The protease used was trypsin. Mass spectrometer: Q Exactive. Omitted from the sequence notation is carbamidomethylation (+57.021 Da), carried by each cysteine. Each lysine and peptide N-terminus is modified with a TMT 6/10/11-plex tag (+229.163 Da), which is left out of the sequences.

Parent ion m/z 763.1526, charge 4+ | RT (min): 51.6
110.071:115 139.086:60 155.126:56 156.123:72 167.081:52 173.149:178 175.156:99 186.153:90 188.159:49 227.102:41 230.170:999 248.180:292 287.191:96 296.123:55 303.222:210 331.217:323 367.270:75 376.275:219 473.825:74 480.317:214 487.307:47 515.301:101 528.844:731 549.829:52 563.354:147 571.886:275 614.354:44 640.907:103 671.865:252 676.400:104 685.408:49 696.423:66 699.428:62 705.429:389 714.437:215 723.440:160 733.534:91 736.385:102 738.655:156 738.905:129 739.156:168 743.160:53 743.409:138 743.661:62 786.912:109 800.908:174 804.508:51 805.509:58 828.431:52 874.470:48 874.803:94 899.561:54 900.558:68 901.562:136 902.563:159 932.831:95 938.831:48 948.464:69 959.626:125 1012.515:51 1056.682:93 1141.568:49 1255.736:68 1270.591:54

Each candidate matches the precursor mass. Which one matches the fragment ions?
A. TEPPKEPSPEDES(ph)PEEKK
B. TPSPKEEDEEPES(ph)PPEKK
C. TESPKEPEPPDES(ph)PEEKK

Choice B (TPSPKEEDEEPES(ph)PPEKK). A count of matched b and y ions gives 4 for A, 14 for B and 5 for C.

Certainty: very high, 99%
Identified fragments:
mz,ion
230.170,intact tag
528.844,y(5)^2+
331.217,b(1)
671.865,b(8)^2+
376.275,y(1)
480.317,y(4)^2+
303.222,a(1)
800.908,b(10)^2+
739.156,precursor-98^4+ 2nd isotope
738.655,precursor-98^4+
563.354,y(6)-98^2+
738.905,precursor-98^4+ isotope
959.626,y(4)
676.400,y(8)-98^2+
736.385,b(9)^2+
515.301,b(3)
1056.682,y(5)
733.534,y(2)
367.270,y(2)^2+
948.464,b(13)-98^2+
549.829,b(6)^2+
828.431,int(PKEED)
487.307,a(3)
614.354,b(7)^2+